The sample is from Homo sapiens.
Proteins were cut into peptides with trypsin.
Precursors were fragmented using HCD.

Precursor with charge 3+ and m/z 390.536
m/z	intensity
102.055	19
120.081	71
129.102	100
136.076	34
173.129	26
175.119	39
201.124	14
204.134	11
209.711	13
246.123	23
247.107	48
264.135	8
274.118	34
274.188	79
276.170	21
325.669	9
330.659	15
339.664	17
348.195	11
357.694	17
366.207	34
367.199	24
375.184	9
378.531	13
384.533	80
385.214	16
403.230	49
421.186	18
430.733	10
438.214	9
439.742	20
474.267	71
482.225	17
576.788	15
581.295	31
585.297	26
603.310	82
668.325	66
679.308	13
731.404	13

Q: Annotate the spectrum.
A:
175.119  y_1
274.188  y_2
403.230  y_3
474.267  y_4
603.310  y_5
731.404  y_6
366.207  y_6^2+
439.742  y_7^2+
585.297  y_5-H2O
357.694  y_6-NH3^2+
430.733  y_7-H2O^2+
274.118  b_2-H2O
421.186  b_3-H2O
679.308  b_5-NH3
339.664  b_5-H2O^2+
375.184  b_6-H2O^2+
264.135  a_2
384.533  parent-H2O^3+
276.170  int. FK
102.055  Imm-E
120.081  Imm-F
136.076  Imm-Y

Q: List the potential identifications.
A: QYFKEAEVR
Estimated confidence: 99%